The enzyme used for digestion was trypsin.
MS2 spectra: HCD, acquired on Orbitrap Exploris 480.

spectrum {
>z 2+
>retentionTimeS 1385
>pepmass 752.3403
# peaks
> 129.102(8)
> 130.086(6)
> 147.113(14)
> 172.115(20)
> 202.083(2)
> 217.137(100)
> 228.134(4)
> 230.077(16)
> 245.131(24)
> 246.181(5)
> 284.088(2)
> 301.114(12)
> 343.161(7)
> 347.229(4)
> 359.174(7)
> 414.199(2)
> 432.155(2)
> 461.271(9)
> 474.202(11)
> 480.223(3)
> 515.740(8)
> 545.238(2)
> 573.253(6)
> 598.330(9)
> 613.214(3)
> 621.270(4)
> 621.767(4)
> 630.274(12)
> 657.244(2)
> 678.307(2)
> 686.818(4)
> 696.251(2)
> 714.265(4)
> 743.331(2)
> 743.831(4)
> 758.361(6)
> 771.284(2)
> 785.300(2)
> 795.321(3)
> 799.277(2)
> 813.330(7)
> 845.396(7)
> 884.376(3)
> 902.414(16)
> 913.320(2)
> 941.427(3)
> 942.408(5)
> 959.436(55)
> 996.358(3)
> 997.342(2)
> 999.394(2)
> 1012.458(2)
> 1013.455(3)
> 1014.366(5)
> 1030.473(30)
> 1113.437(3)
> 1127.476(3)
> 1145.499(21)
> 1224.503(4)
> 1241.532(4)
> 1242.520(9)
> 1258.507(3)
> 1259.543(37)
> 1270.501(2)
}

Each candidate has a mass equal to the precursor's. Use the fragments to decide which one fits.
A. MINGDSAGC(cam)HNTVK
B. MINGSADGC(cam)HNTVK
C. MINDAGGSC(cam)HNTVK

(C)
Ion matches (b and y): 14 for A, 14 for B and 21 for C.

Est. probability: 99%
Assignments: y1 = 147.113, y2 = 246.181, y3 = 347.229, y4 = 461.271, y5 = 598.330, y6 = 758.361, y7 = 845.396, y8 = 902.414, y9 = 959.436, y9^2+ = 480.223, y10 = 1030.473, y10^2+ = 515.740, y11 = 1145.499, y11^2+ = 573.253, y12 = 1259.543, y12^2+ = 630.274, y13^2+ = 686.818, b2 = 245.131, b3 = 359.174, b4 = 474.202, b5 = 545.238, y1-H2O = 129.102, y1-NH3 = 130.086, y7-H2O^2+ = 414.199, y9-H2O = 941.427, y9-NH3 = 942.408, y10-H2O = 1012.458, y10-NH3 = 1013.455, y12-H2O = 1241.532, y12-NH3 = 1242.520, y12-H2O^2+ = 621.270, y12-NH3^2+ = 621.767, y13-NH3^2+ = 678.307, a2 = 217.137, prec-H2O^2+ = 743.331, prec-NH3^2+ = 743.831, int GGS = 202.083, int IN = 228.134, int ND = 230.077, int NDA = 301.114, int IND = 343.161